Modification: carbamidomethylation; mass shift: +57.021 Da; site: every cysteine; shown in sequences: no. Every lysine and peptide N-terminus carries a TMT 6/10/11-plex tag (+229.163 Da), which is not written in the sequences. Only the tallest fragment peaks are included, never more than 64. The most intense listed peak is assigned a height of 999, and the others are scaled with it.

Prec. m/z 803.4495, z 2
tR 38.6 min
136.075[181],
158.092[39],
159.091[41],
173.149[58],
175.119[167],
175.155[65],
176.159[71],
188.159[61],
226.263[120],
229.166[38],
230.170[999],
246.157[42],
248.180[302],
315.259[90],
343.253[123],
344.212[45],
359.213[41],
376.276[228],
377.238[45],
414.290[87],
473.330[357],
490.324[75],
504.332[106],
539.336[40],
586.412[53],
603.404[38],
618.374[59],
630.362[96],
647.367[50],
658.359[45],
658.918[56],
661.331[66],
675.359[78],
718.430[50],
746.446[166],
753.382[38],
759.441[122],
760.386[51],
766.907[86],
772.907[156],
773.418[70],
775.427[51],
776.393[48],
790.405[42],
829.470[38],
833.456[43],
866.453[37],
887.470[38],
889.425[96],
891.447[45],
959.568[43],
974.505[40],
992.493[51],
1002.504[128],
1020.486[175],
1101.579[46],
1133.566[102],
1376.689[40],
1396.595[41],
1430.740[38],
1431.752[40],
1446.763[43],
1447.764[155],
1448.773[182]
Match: LASECTELPK
ID confidence: 99%
Mods: only the fixed ones
Theoretical neutral mass: 1604.8849 Da
Mass error: -0.3 ppm
Cleavages seen: 8 of 9
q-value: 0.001
Neutral mass: 1604.884 Da
Termini: one end was not made by the enzyme
Ions assigned:
intact tag: 230.170
a1: 315.259
b1: 343.253
y1: 376.276
b2: 414.290
y2: 473.330
y3: 586.412
b4: 630.362
b5: 790.405
b6: 891.447
a7: 992.493
b7: 1020.486
b8: 1133.566

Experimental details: The specimen is from Homo sapiens. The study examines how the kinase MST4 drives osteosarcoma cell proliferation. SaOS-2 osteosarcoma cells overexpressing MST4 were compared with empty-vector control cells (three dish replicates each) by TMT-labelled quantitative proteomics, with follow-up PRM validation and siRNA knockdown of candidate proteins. Sample details: strain: SaOS-2; material: osteosarcoma cells; tmt mix: MST4 overexpression and empty vector control, three replicates each. The digestion used trypsin. The instrument was Orbitrap Fusion, and the fragmentation method was HCD.